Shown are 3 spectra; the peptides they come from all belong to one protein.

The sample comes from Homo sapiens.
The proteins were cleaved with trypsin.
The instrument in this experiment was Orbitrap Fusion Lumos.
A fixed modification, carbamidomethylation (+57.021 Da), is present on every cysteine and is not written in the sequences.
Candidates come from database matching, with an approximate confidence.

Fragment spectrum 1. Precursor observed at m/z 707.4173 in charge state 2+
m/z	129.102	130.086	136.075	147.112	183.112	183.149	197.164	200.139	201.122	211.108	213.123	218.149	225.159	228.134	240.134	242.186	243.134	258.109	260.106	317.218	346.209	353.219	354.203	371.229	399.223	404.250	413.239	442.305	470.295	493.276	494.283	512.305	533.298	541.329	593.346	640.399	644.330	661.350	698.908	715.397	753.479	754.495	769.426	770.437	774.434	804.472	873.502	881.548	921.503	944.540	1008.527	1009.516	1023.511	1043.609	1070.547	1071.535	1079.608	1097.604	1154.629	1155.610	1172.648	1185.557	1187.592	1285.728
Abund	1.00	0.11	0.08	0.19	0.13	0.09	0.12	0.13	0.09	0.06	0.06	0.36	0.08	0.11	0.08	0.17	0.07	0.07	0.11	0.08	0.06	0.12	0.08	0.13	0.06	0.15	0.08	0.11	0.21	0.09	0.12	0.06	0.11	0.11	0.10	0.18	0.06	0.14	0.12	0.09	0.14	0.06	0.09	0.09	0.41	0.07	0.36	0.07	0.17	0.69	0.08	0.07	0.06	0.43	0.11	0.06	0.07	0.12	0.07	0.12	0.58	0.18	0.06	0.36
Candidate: KLEVAVLQESVAK 0.99
Peak annotations: 147.112 [y1+ +K]; 218.149 [y2+ +A]; 317.218 [y3+ +V]; 404.250 [y4+ +S]; 533.298 [y5+ +E]; 661.350 [y6+ +Q]; 774.434 [y7+ +L]; 873.502 [y8+ +V]; 944.540 [y9+ +A]; 1043.609 [y10+ +V]; 1172.648 [y11+ +E]; 1285.728 [y12+ +L]; 242.186 [b2+ +KL]; 371.229 [b3+ +E]; 470.295 [b4+ +V]; 541.329 [b5+ +A]; 640.399 [b6+ +V]; 753.479 [b7+ +L]; 881.548 [b8+ +Q]; 1097.604 [b10+ +ES]; 129.102 [y1-H2O+]; 130.086 [y1-NH3+]; 200.139 [y2-H2O+]; 201.122 [y2-NH3+]; 644.330 [y6-NH3+]; 1154.629 [y11-H2O+]; 1155.610 [y11-NH3+]; 225.159 [b2-NH3+]; 353.219 [b3-H2O+]; 354.203 [b3-NH3+]; 1079.608 [b10-H2O+]; 698.908 [p-NH3++]; 243.134 [int(LE)]; 258.109 [int(QE)]; 399.223 [int(EVAV)]; 413.239 [int(LEVA)]

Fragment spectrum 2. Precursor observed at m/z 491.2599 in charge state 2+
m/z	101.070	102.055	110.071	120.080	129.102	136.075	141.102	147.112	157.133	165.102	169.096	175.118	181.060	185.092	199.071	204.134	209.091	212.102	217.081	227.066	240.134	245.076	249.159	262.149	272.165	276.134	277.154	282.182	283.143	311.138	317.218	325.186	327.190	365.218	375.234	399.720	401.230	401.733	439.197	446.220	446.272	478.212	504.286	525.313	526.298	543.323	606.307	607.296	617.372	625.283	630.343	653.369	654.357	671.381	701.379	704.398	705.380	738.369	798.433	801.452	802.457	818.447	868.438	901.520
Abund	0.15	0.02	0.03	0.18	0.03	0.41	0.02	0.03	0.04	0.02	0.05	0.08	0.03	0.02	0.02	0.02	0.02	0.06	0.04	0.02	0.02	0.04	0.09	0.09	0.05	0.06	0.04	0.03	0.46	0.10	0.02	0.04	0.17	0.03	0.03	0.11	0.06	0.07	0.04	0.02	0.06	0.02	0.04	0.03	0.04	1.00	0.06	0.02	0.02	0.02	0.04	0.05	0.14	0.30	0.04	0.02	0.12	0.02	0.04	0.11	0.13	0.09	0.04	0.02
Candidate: YFQPAISR 0.99
Peak annotations: 175.118 [y1+ +R]; 262.149 [y2+ +S]; 375.234 [y3+ +I]; 446.272 [y4+ +A]; 543.323 [y5+ +P]; 272.165 [y5++]; 671.381 [y6+ +Q]; 818.447 [y7+ +F]; 311.138 [b2+ +YF]; 439.197 [b3+ +Q]; 525.313 [y5-H2O+]; 526.298 [y5-NH3+]; 653.369 [y6-H2O+]; 654.357 [y6-NH3+]; 327.190 [y6-H2O++]; 283.143 [a2+]; 141.102 [int(PA-CO)]; 169.096 [int(PA)]; 276.134 [int(FQ)]; 282.182 [int(PAI)]; 101.070 [Q immonium]; 120.080 [F immonium]; 136.075 [Y immonium]

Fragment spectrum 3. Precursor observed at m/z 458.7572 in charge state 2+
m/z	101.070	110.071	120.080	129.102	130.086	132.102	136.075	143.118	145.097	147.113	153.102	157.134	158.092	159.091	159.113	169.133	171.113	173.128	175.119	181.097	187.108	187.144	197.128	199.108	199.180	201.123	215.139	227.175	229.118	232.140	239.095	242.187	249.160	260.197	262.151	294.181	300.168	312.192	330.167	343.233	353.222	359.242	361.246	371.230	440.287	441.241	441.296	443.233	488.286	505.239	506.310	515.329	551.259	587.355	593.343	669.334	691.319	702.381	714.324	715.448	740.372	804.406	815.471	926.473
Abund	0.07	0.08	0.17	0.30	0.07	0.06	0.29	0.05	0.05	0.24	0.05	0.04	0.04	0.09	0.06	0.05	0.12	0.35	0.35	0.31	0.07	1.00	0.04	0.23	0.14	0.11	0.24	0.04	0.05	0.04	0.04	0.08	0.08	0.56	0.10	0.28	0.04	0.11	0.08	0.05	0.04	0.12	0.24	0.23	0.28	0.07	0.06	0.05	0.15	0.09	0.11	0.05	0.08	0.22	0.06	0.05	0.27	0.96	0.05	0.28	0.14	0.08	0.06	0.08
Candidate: TLDVELAR 0.99
Peak annotations: 175.119 [y1+ +R]; 359.242 [y3+ +LA]; 488.286 [y4+ +E]; 587.355 [y5+ +V]; 294.181 [y5++]; 702.381 [y6+ +D]; 815.471 [y7+ +L]; 215.139 [b2+ +TL]; 330.167 [b3+ +D]; 158.092 [y1-NH3+]; 197.128 [b2-H2O+]; 187.144 [a2+]

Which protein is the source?
Proline dehydrogenase 1, mitochondrial (PRODH, O43272).

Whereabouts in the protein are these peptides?
KLEVAVLQESVAK (276-288), YFQPAISR (385-392), TLDVELAR (424-431).

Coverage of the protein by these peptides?
They cover 29 of 600 residues (5%).